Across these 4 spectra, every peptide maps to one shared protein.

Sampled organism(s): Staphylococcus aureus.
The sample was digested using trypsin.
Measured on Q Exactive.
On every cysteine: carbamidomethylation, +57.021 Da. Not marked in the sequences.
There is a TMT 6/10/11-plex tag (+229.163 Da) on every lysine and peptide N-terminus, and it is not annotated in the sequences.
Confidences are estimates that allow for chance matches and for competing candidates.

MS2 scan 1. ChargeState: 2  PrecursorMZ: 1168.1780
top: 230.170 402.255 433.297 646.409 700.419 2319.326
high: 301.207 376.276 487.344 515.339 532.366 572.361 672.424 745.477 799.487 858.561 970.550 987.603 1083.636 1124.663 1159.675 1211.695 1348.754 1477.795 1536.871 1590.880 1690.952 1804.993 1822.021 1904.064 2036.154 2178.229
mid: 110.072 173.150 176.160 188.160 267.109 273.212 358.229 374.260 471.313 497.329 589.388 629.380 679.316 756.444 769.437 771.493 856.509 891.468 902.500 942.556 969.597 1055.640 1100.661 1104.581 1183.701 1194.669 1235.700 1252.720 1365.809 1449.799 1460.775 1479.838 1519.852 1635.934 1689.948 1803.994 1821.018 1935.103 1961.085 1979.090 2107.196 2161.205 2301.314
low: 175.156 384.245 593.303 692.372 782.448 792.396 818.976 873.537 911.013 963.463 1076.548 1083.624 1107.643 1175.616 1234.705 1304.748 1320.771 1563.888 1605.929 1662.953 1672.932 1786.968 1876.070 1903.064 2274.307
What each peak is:
* 230.170 = tag ion
* 646.409 = y4
* 433.297 = y2
* 700.419 = b5
* 402.255 = b2
* 1159.675 = precursor-NH3++
* 1477.795 = b12
* 799.487 = b6
* 515.339 = b3
* 858.561 = y6
* 1124.663 = y8
* 970.550 = b8
* 745.477 = y5
* 532.366 = y3
* 987.603 = y7
* 301.207 = b1
* 1211.695 = b10
* 376.276 = y1
* 572.361 = b4
* 1083.636 = b9
* 1590.880 = b13
* 672.424 = a5
* 1536.871 = y12
* 1348.754 = b11
* 487.344 = a3
* 1690.952 = b14 isotope
* 856.509 = b7
* 1689.948 = b14
* 273.212 = a1
* 1252.720 = y9
* 110.072 = Imm-H
* 1235.700 = y9-NH3
* 771.493 = a6
* 1449.799 = a12
* 374.260 = a2
* 1803.994 = b15
* 902.500 = b15++
* 1821.018 = y15
* 497.329 = b3-H2O
* 1635.934 = y13
* 1055.640 = a9
* 629.380 = y4-NH3
* 1365.809 = y10
* 1460.775 = b12-NH3
* 942.556 = a8
* 267.109 = internal HE
* 1479.838 = y11
* 1194.669 = b10-NH3
* 1183.701 = a10
* 1519.852 = y12-NH3
* 969.597 = y7-H2O
* 384.245 = b2-H2O
* 1672.932 = b14-NH3
* 1234.705 = y9-H2O
* 1903.064 = b16
* 911.013 = y15++
* 1107.643 = y8-NH3
* 1786.968 = b15-NH3
Suggested sequence: ATIGQVGNLQHELVNVGK
ID confidence: very strong, 99%
Other candidates: nothing close

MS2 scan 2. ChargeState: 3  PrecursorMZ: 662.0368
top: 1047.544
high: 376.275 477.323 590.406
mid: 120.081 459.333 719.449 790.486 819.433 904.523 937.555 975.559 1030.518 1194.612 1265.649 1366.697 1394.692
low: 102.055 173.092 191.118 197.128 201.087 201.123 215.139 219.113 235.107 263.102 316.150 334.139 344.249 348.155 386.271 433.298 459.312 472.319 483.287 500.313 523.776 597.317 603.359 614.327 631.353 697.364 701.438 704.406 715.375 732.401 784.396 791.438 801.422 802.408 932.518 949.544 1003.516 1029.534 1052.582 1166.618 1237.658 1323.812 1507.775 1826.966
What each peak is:
* 1047.544 = b7
* 477.323 = y2
* 590.406 = y3
* 376.275 = y1
* 1194.612 = b8
* 719.449 = y4
* 120.081 = Imm-F
* 1394.692 = b10
* 1265.649 = b9
* 790.486 = y5
* 904.523 = a6
* 819.433 = b5
* 937.555 = y6
* 1366.697 = a10
* 1030.518 = b7-NH3
* 932.518 = b6
* 1237.658 = a9
* 701.438 = y4-H2O
* 791.438 = a5
* 1166.618 = a8
* 802.408 = b5-NH3
* 1029.534 = b7-H2O
* 215.139 = internal IT
* 201.087 = internal AE
* 801.422 = b5-H2O
* 715.375 = b4-NH3
* 219.113 = internal FA
* 102.055 = Imm-E
* 732.401 = b4
* 704.406 = a4
* 614.327 = b3-NH3
* 235.107 = internal DF-CO
* 386.271 = b1
* 500.313 = b2
* 263.102 = internal DF
* 1052.582 = y7
* 191.118 = internal FA-CO
* 603.359 = a3
* 483.287 = b2-NH3
* 197.128 = internal IT-H2O
* 348.155 = internal FAE
* 173.092 = internal AE-CO
* 459.312 = y2-H2O
* 316.150 = internal SLD
* 631.353 = b3
* 1507.775 = b11
* 472.319 = a2
* 201.123 = internal SL
* 334.139 = internal DFA
Suggested sequence: RNMTSLDFAEITK
ID confidence: very strong, 99%
Other candidates: nothing close

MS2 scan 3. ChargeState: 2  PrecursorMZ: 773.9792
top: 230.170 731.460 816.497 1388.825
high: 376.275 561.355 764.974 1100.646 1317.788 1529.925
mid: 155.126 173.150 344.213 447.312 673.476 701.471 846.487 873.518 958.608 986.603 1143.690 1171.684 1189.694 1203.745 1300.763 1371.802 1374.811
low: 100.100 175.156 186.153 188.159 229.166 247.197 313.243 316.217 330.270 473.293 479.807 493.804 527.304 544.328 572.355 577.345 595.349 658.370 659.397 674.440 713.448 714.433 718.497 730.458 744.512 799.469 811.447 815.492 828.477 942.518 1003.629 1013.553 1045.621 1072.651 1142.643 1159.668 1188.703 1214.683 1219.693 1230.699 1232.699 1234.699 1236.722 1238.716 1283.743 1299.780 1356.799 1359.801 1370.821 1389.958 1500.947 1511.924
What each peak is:
* 816.497 = b3
* 731.460 = y5
* 230.170 = tag ion
* 376.275 = y1
* 1100.646 = b6
* 561.355 = y3
* 764.974 = precursor-H2O++
* 1171.684 = b7
* 1203.745 = y7
* 447.312 = y2
* 846.487 = y6
* 986.603 = b5
* 958.608 = a5
* 701.471 = b2
* 344.213 = b1
* 873.518 = b4
* 673.476 = a2
* 1143.690 = a7
* 674.440 = y4
* 828.477 = y6-H2O
* 544.328 = y3-NH3
* 316.217 = a1
* 714.433 = y5-NH3
* 493.804 = b5++
* 799.469 = b3-NH3
* 1072.651 = a6
* 473.293 = internal KD
* 577.345 = b7-H2O++
Suggested sequence: NKDGINAK
ID confidence: very strong, 99%
Other candidates: nothing close

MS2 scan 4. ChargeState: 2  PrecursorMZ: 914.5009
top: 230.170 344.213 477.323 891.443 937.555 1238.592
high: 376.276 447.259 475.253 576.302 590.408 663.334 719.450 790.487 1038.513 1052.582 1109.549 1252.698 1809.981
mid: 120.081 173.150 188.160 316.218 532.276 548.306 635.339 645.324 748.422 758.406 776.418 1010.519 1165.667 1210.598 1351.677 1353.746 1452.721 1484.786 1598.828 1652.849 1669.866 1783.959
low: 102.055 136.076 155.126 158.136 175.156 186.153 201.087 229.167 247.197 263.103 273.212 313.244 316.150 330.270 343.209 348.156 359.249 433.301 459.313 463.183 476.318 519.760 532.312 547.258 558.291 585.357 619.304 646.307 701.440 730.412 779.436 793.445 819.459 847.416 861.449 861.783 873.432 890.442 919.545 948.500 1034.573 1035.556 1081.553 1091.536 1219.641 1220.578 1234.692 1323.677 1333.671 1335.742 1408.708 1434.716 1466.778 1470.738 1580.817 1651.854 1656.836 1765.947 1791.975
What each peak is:
* 891.443 = b6
* 230.170 = tag ion
* 344.213 = b1
* 477.323 = y2
* 937.555 = y6
* 1238.592 = b9
* 376.276 = y1
* 590.408 = y3
* 475.253 = b2
* 663.334 = b4
* 576.302 = b3
* 1038.513 = b7
* 1109.549 = b8
* 790.487 = y5
* 1052.582 = y7
* 719.450 = y4
* 447.259 = a2
* 1252.698 = y9
* 1351.677 = b10
* 1353.746 = y10
* 776.418 = b5
* 316.218 = a1
* 1165.667 = y8
* 1484.786 = y11
* 748.422 = a5
* 120.081 = Imm-F
* 548.306 = a3
* 645.324 = b4-H2O
* 1210.598 = a9
* 1452.721 = b11
* 635.339 = a4
* 1010.519 = a7
* 758.406 = b5-H2O
* 701.440 = y4-H2O
* 558.291 = b3-H2O
* 1323.677 = a10
* 459.313 = y2-H2O
* 1220.578 = b9-H2O
* 1081.553 = a8
* 873.432 = b6-H2O
* 1434.716 = b11-H2O
* 919.545 = y6-H2O
* 201.087 = internal AE
* 348.156 = internal FAE
* 463.183 = internal DFAE
* 1234.692 = y9-H2O
* 1091.536 = b8-H2O
* 1034.573 = y7-H2O
* 1335.742 = y10-H2O
* 1035.556 = y7-NH3
* 102.055 = Imm-E
* 316.150 = internal SLD
* 359.249 = y1-NH3
* 263.103 = internal DF
* 646.307 = b4-NH3
* 1466.778 = y11-H2O
* 1333.671 = b10-H2O
Suggested sequence: NMTSLDFAEITK
ID confidence: very strong, 99%
Other candidates: nothing close

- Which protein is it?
  Large ribosomal subunit protein uL2 (rplB, P60431).

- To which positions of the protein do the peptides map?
  RNMTSLDFAEITK (14-26), NMTSLDFAEITK (15-26), NKDGINAK (70-77), ATIGQVGNLQHELVNVGK (190-207).

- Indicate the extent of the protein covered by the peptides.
  They account for 39 of the protein's 277 residues (14%).